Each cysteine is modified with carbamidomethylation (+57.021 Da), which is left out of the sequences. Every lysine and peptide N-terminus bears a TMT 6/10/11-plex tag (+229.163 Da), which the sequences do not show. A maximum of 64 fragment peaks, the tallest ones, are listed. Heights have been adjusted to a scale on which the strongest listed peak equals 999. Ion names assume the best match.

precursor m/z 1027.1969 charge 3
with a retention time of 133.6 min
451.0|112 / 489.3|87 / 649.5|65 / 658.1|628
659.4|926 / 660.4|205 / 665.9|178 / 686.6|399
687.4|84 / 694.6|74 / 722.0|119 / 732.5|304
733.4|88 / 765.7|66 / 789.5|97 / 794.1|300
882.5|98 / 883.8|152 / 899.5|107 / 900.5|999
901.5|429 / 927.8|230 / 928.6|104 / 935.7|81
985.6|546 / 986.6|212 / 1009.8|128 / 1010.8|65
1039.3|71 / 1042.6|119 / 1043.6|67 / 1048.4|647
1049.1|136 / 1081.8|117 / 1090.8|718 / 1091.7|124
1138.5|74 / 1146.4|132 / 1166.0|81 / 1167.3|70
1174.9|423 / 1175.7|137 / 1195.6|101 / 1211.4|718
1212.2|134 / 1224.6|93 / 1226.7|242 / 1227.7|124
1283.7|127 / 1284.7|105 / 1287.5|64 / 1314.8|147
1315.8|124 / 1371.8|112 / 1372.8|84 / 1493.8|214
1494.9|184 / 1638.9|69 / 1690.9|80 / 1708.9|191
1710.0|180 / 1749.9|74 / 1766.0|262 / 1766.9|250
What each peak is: 659.4 y4, 900.5 y7, 451.0 y7++, 1314.8 y11, 658.1 y11++, 1371.8 y12, 686.6 y12++, 722.0 y13++, 765.7 y14++, 794.1 y15++, 927.8 y18++, 1048.4 y21++, 1146.4 y23++, 1174.9 y24++, 1224.6 y25++, 732.5 b6, 789.5 b7, 985.6 b9, 1042.6 b10, 1226.7 b12, 1283.7 b13, 1493.8 b15, 1708.9 b18, 1766.0 b19, 883.8 b19++, 1090.8 b23++, 1211.4 b26++, 882.5 y7-H2O, 1039.3 y21-H2O++, 1690.9 b18-H2O, 1081.8 b23-H2O++, 489.3 b3 or y2, 660.4 y4 isotope, 733.4 b6 isotope, 901.5 y7 isotope, 986.6 b9 isotope, 1043.6 b10 isotope, 1227.7 b12 isotope, 1284.7 b13 isotope, 1315.8 y11 isotope, 1372.8 y12 isotope, 1494.9 b15 isotope, 1710.0 b18 isotope, 1766.9 b19 isotope
Leading candidate: GSDGSVGPVGP(ox)AGPIGSAGPP(ox)GFP(ox)GAP(ox)GP(ox)K (prob. 65%)

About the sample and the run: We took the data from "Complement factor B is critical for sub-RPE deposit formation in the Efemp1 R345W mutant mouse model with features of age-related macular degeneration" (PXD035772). The material is from Mus musculus. The study tests whether alternative complement pathway factor B (Cfb) is needed for sub-RPE deposit formation in Efemp1 R345W knock-in mice, a model with features of age-related macular degeneration. Eye proteomes from aged mice of different genotypes were compared by TMT11 multiplexed quantitative proteomics. All runs are fractions of one pooled labelled sample. Whole eyes minus lens; reduction, alkylation, ethanol-chloroform precipitation, trypsin digestion, TMT11 labelling, pooled, high-pH reversed-phase fractionation into 12 fractions, SPS-MS3 on Orbitrap Fusion Lumos. Cleavage enzyme: trypsin. Acquired on Orbitrap Fusion Lumos with CID. Low-resolution MS/MS; allow 0.5 m/z on fragment masses.